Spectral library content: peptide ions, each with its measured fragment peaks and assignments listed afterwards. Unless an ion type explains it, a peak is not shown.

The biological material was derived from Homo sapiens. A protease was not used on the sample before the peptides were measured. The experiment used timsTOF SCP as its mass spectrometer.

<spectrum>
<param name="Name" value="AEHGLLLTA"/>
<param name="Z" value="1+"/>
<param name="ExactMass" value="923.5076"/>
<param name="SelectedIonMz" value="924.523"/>
<mz_array>284.198 304.190 308.179 338.150 395.170 480.259 508.254 587.383 593.339 603.324 621.336 706.432 716.411 724.441 734.421 807.485 817.461 835.472 853.482 906.512 907.504</mz_array>
<intensity_array>17 26 20 52 129 63 535 52 81 23 670 96 28 289 999 52 179 468 21 295 54</intensity_array>
<assignment>"int(GLL)" "y3" "int(HGL)" "b3" "b4" "a5" "b5" "y6" "a6" "b6-H2O" "b6" "y7-H2O" "b7-H2O" "y7" "b7" "a8" "b8-H2O" "b8" "y8" "precursor-H2O" "precursor-NH3"</assignment>
</spectrum>
ID confidence: 99%